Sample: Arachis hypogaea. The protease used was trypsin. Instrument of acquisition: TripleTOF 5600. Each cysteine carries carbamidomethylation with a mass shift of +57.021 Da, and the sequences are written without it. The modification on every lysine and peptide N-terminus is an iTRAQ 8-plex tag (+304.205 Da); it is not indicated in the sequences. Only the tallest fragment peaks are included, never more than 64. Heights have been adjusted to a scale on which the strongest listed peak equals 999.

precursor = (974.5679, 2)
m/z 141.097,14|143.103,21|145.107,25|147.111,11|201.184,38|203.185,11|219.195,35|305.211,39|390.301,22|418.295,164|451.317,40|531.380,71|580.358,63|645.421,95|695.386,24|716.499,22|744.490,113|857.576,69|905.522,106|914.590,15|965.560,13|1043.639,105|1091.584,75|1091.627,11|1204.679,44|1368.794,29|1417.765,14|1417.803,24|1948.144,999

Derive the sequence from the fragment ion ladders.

Precursor m/z 974.5679, charge 2+, neutral mass 1947.121 Da.

In the y series, reading runs from the C-terminus and begins at water plus a proton (19.018):
y1 451.317: +432.299 = K(+304.21)
y2 580.358: +129.041 = E
y3 695.386: +115.028 = D
y5 905.522: +210.136 = a gap that fits L/I + P (order open)
y? 1091.584: +186.062 = a gap that fits W, or A + D, or E + G (order open)
y? 1204.679: +113.095 = L/I
Delta mass, final y ion to intact peptide (MH+): 743.45 = a gap, left open

From the N-terminus, the b series, with one proton (1.007) as its origin:
b1 418.295: +417.288 = L/I with the terminal +304.21
b2 531.380: +113.085 = L/I
b3 645.421: +114.041 = N
b4 744.490: +99.069 = V
b5 857.576: +113.086 = L/I
b6 914.590: +57.014 = G
b7 1043.639: +129.049 = E
b? 1368.794: +325.155 = a gap, left open
MH+ - H2O - last b ion: 561.32 = a gap that fits E + K(+304.21) (order open)

From these steps alone: LLNVLGE[gap 210.136]DEK. L = Leu or Ile.

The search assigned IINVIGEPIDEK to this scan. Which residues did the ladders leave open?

210.136 Da is PI, whose residues add up to 210.137.
Peptide mass: 1947.150 Da (calculated).

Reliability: 0.99
Interpreted peaks:
305.211 → cleaved tag
390.301 → a1
418.295 → b1
451.317 → y1
531.380 → b2
580.358 → y2
645.421 → b3
695.386 → y3
716.499 → a4
744.490 → b4
857.576 → b5
905.522 → y5
914.590 → b6
1043.639 → b7
1091.584 → y7
1204.679 → y8
1368.794 → b10
1417.765 → y10
1948.144 → parent